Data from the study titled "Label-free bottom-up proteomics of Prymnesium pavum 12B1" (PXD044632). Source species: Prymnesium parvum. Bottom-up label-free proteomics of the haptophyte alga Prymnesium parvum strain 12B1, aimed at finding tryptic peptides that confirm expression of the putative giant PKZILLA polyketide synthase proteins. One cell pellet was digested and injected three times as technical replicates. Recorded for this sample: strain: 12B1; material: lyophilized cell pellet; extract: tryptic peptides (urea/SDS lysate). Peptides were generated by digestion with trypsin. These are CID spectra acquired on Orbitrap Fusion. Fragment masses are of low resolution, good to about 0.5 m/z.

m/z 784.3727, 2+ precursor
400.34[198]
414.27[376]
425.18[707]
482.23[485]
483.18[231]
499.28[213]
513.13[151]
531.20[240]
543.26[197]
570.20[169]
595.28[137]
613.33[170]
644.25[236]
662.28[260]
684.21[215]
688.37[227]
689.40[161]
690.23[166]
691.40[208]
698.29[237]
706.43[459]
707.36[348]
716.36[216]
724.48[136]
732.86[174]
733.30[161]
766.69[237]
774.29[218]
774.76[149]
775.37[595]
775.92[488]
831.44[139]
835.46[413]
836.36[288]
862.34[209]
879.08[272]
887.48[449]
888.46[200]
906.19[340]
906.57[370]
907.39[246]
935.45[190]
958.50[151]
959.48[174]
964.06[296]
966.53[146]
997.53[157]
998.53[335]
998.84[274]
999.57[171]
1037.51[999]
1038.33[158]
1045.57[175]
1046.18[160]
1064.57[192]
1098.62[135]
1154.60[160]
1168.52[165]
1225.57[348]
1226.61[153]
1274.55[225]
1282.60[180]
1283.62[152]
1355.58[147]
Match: ATINMMAEYEGPLK 99%
PTMs: none; Elemental formula: C68H110N16O22S2; Backbone bonds with an ion: 8 of 13; Protein match: Protein-tyrosine-phosphatase (AB1Y20_000411, A0AB34KAD0); Residues: 102-115; Organism: Prymnesium parvum
Peaks accounted for:
414.27 → y4
543.26 → y5
706.43 → y6
835.46 → y7
906.57 → y8
1037.51 → y9
1168.52 → y10
1282.60 → y11
400.34 → b4
531.20 → b5
662.28 → b6
733.30 → b7
862.34 → b8
1154.60 → b10
688.37 → y6-H2O
644.25 → b6-H2O
716.36 → b7-NH3
775.37 → precursor-H2O^2+
836.36 → y7 isotope
907.39 → y8 isotope
1038.33 → y9 isotope
1283.62 → y11 isotope